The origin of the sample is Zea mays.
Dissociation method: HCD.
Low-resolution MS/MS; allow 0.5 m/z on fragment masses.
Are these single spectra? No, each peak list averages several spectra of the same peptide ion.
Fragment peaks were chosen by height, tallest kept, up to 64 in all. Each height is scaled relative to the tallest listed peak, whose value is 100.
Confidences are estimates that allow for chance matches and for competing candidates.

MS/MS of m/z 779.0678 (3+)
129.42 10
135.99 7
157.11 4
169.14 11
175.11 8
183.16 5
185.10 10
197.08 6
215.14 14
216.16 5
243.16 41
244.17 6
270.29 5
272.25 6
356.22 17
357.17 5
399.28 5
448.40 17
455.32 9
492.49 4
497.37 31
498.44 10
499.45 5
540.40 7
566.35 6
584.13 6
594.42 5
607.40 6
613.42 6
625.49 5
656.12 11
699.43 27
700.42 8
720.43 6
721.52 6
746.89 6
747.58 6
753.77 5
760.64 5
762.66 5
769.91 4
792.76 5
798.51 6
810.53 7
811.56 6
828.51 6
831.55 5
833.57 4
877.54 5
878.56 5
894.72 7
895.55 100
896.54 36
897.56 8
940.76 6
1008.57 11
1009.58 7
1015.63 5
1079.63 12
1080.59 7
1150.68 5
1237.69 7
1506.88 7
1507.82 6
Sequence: IEIVGTN[+0.9840]TPTASAALPVSN[+0.9840]GGHAR
ID confidence: confident, 99%
Formula: C99H163N29O36
Monoisotopic mass: 2334.1816 Da
Matched intensity: 64%
Residues the ladder does not order: I1-E2, G5-T6, N7-T8, P9-A11, S18-N19, G20-A23
Ion assignments: 157.11 [y1-H2O] | 175.11 [y1] | 215.14 [a2] | 243.16 [b2] | 356.22 [b3] | 357.17 [b3 M+1] | 448.40 [y9²⁺] | 455.32 [b4] | 497.37 [y5] | 498.44 [y5 M+1] | 540.40 [y11²⁺] | 594.42 [y6-H2O] | 613.42 [b6] | 699.43 [y7] | 700.42 [y7 M+1] | 760.64 [b16-H2O²⁺] | 798.51 [y8] | 877.54 [y9-H2O] | 878.56 [y9-NH3] | 895.55 [y9] | 896.54 [y9 M+1] | 1008.57 [y10] | 1079.63 [y11] | 1150.68 [y12] | 1237.69 [y13] | 1506.88 [y16] | 1507.82 [y16 M+1]